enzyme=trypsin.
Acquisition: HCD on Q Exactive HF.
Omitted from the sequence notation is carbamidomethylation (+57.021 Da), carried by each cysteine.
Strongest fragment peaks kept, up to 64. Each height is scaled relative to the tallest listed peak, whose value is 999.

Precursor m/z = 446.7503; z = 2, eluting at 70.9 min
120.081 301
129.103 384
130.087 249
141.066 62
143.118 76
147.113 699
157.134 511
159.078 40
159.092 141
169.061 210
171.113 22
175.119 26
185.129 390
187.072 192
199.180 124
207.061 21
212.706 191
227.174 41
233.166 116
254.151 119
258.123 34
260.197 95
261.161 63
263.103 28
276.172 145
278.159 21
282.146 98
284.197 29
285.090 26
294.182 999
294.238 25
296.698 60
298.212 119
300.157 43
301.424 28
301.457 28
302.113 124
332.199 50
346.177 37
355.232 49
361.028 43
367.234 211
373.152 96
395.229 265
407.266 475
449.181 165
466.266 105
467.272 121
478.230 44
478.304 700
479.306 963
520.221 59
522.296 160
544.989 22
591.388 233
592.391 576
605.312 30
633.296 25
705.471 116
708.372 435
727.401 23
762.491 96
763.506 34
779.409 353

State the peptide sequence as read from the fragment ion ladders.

A precursor at m/z 446.7503 with charge 2+ means a neutral mass of 891.486 Da.

y series, C-terminal residue first, counted from water plus a proton (19.018):
y1 147.113: +128.095 = K
y2 260.197: +113.084 = L/I
y3 407.266: +147.069 = F
y4 522.296: +115.030 = D
y5 708.372: +186.076 = W
y6 779.409: +71.037 = A
Delta (MH+ - last y): 113.08 = L/I

Result: LAWDFLK, 891.485 Da (calculated). Telling L from I takes more than these masses.

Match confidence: confident
Matched peaks: 120.08 [imm. F], 129.10 [y(1)-H2O], 130.09 [y(1)-NH3], 147.11 [y(1)], 157.13 [a(2)], 159.09 [imm. W], 185.13 [b(2)], 260.20 [y(2)], 346.18 [y(5)-NH3^2], 373.15 [AWD internal], 407.27 [y(3)], 449.18 [WDF internal], 520.22 [AWDF internal], 522.30 [y(4)], 708.37 [y(5)], 779.41 [y(6)]